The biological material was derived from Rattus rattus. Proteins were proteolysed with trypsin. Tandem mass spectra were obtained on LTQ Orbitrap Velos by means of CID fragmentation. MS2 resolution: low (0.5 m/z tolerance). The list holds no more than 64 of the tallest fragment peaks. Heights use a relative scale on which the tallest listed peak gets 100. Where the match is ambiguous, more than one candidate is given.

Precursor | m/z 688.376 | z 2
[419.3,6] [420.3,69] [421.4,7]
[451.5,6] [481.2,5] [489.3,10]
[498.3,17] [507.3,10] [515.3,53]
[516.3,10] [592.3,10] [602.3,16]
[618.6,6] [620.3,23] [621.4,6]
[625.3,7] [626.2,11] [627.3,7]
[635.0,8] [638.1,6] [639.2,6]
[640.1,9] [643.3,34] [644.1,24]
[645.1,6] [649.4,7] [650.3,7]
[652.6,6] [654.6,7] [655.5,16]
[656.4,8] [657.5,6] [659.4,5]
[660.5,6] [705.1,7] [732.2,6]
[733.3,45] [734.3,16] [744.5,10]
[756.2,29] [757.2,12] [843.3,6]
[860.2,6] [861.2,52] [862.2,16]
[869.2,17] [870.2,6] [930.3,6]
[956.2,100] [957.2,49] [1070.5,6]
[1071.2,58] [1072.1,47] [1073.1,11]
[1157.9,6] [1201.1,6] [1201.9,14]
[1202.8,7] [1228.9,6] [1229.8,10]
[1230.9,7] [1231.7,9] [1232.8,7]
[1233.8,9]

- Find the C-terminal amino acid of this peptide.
  Arginine, i.e. R.

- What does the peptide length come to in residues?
  9 residues in total.

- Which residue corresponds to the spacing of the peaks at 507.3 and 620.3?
  The separation is 113.0, consistent with leucine or isoleucine (L/I) at residue mass 113.1.

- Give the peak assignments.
  b1: 420.3
b1 13C: 421.4
b2-H2O: 489.3
y4-NH3: 498.3
b2: 507.3
y4: 515.3
y4 13C: 516.3
a3: 592.3
b3-H2O: 602.3
b3: 620.3
b3 13C: 621.4
y5-H2O: 625.3
y5-NH3: 626.2
y5: 643.3
b4: 733.3
b4 13C: 734.3
y6: 756.2
y6 13C: 757.2
b5: 861.2
b5 13C: 862.2
y7: 869.2
y7 13C: 870.2
y8: 956.2
y8 13C: 957.2

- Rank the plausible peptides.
  1. (itraq8)-DSLIQPQDR - very high

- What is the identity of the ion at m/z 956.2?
  m/z 956.2 corresponds to y8, i.e. the last 8 residues (SLIQPQDR), charge 1+.

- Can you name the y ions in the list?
  y4, y5, y6, y7 and y8.

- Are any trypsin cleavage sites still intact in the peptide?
  Missed sites: 0.